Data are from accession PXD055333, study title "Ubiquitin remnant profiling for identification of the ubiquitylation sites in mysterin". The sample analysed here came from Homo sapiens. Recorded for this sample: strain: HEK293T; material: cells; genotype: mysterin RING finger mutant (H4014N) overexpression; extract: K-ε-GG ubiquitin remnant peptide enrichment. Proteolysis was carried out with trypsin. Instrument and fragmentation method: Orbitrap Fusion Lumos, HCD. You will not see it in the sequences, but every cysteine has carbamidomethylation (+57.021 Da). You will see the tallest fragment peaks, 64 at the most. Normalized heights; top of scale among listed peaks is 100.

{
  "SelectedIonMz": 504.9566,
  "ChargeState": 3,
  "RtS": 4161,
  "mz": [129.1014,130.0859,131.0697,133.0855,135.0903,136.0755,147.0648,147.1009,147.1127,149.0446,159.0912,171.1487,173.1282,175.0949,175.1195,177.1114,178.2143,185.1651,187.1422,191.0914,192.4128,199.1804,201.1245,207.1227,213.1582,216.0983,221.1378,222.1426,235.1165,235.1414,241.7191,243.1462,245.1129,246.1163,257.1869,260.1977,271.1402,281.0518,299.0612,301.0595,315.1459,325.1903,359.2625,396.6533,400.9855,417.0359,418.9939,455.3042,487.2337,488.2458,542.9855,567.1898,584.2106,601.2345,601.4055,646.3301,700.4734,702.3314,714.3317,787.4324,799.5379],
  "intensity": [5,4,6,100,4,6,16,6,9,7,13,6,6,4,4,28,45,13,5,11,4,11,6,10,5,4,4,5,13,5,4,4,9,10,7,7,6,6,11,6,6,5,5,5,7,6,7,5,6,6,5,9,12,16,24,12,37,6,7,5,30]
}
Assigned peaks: 129.1014 is y1-H2O, 130.0859 is y1-NH3, 147.1127 is y1, 159.0912 is immonium W, 260.1977 is y2, 315.1459 is b2, 359.2625 is y3, 584.2106 is b5-NH3, 601.2345 is b5, 601.4055 is y4, 700.4734 is y5, 714.3317 is b6, 799.5379 is y6
ID: WQGNDIVVK[GG]VLK
Certainty: 0.99
Other possibilities: none in contention
Modified residues: a diglycine remnant of ubiquitin on K9 | Chemical formula: C69H113N19O19 | Calculated mass: 1511.8460 Da | Precursor error: +1.3 ppm | Backbone bonds with an ion: 8 of 11 | Species: Homo sapiens